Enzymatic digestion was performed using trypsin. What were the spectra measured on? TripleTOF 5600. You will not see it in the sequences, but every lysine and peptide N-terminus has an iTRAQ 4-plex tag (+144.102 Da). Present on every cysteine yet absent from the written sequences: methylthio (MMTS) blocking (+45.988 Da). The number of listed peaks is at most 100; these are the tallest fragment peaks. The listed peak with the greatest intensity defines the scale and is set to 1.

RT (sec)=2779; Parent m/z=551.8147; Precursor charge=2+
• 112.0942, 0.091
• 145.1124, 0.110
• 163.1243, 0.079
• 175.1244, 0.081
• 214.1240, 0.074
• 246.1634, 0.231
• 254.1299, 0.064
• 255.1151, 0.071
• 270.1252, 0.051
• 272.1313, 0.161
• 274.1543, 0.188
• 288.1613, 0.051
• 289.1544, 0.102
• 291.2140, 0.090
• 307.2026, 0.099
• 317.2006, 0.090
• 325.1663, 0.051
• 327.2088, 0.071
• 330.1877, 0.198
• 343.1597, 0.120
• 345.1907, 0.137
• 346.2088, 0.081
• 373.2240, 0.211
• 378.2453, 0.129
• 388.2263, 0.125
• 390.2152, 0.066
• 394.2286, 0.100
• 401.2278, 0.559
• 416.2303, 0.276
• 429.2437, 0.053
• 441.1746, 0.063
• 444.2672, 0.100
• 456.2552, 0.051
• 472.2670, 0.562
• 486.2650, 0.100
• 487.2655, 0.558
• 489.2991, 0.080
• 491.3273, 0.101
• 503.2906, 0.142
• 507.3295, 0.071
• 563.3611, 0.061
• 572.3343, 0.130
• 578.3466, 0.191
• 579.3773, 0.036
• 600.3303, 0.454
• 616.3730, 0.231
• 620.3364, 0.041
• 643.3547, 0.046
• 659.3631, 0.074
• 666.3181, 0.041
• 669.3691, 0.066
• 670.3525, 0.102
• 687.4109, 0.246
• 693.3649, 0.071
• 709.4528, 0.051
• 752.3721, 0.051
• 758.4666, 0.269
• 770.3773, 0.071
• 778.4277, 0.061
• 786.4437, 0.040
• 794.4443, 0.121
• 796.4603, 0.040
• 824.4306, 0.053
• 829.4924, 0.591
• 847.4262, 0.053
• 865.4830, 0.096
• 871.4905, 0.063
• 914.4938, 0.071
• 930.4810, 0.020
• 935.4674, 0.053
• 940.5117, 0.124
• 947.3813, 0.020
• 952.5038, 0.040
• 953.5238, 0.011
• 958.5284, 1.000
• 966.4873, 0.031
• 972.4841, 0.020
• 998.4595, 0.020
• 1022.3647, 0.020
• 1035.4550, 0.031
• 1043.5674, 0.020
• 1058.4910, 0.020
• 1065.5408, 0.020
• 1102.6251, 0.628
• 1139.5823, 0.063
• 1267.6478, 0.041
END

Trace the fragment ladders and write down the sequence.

Precursor: m/z 551.8147; charge: 2+; neutral mass: 1101.615 Da.

y series, reading in from the C-terminus, initial value water plus a proton (19.018):
y? 390.2152: +371.1974 = an open gap
y? 503.2906: +113.0754 = L/I
y? 616.3730: +113.0824 = L/I
y? 687.4109: +71.0379 = A
y? 758.4666: +71.0557 = A
y? 829.4924: +71.0258 = A
From the last y ion to the whole peptide (MH+): 273.13 = E with the terminal +144.10

Reading from the N-terminal end, the b series starts at a proton (1.007):
b1 274.1543: +273.1470 = E with the terminal +144.10
b2 345.1907: +71.0364 = A
b3 416.2303: +71.0396 = A
b4 487.2655: +71.0352 = A

These singly charged ions give only part of the sequence: EAAALL[371.1974 Da]. Read L as L or I.

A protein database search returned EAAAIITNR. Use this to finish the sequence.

- TNR: calculated 371.192, observed 371.1974
The whole peptide comes to 1101.626 Da, against 1101.615 measured.

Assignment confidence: very high
Peak labels:
272.1313 → y(2)-NH3+
274.1543 → b(1)+
345.1907 → b(2)+
388.2263 → a(3)+
390.2152 → y(3)+
416.2303 → b(3)+
486.2650 → y(4)-NH3+
487.2655 → b(4)+
503.2906 → y(4)+
616.3730 → y(5)+
687.4109 → y(6)+
758.4666 → y(7)+
796.4603 → b(7)-H2O+
829.4924 → y(8)+